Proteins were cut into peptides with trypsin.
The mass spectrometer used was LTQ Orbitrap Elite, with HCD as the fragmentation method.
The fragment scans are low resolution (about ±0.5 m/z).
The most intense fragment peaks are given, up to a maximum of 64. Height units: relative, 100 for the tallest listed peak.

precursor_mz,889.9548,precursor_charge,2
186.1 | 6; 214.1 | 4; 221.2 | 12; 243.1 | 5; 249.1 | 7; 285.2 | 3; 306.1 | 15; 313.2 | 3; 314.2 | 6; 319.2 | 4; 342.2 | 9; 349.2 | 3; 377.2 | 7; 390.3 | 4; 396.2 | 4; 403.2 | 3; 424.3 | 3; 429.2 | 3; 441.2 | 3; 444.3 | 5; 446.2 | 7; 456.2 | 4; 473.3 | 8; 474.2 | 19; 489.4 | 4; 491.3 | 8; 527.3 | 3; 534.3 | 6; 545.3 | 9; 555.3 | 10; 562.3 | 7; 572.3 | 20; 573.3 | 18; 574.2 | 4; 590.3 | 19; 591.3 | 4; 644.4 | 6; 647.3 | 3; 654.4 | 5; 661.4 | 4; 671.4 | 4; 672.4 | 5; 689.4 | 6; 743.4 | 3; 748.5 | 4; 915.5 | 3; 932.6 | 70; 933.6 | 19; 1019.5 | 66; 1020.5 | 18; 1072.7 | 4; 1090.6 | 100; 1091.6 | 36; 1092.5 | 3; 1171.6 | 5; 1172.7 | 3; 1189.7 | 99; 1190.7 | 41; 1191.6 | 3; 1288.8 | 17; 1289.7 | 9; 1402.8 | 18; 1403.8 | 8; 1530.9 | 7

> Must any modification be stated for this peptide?
Negative.

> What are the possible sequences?
TFGANVVASPSTLTNSGR - 99%

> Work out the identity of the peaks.
1090.6 (y11) | 1189.7 (y12) | 932.6 (y9) | 1019.5 (y10) | 1190.7 (y12+i) | 1091.6 (y11+i) | 572.3 (b6-H2O) | 933.6 (y9+i) | 474.2 (b5-NH3) | 590.3 (b6) | 1020.5 (y10+i) | 1402.8 (y14) | 1288.8 (y13) | 306.1 (b3) | 221.2 (a2) | 1289.7 (y13+i) | 473.3 (b5-H2O) | 491.3 (b5) | 1403.8 (y14+i) | 377.2 (b4) | 249.1 (b2) | 562.3 (a6) | 534.3 (y5) | 689.4 (b7) | 1171.6 (y12-H2O) | 672.4 (b7-NH3) | 661.4 (a7) | 1072.7 (y11-H2O) | 591.3 (b6+i) | 671.4 (b7-H2O) | 214.1 (y2-H2O) | 748.5 (y7) | 319.2 (y3) | 743.4 (b8-NH3) | 915.5 (y9-NH3) | 647.3 (y6) | 349.2 (a4)

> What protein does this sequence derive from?
Tryptophan synthase beta chain (trpB, B8I614, Ruminiclostridium cellulolyticum), residues 179 to 196.

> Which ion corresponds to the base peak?
The peak at m/z 1090.6 is y11: the last 11 residues (ASPSTLTNSGR), charge 1+.

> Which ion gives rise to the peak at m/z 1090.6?
Ion y11 is the peak at m/z 1090.6: the last 11 residues (ASPSTLTNSGR), charge 1+.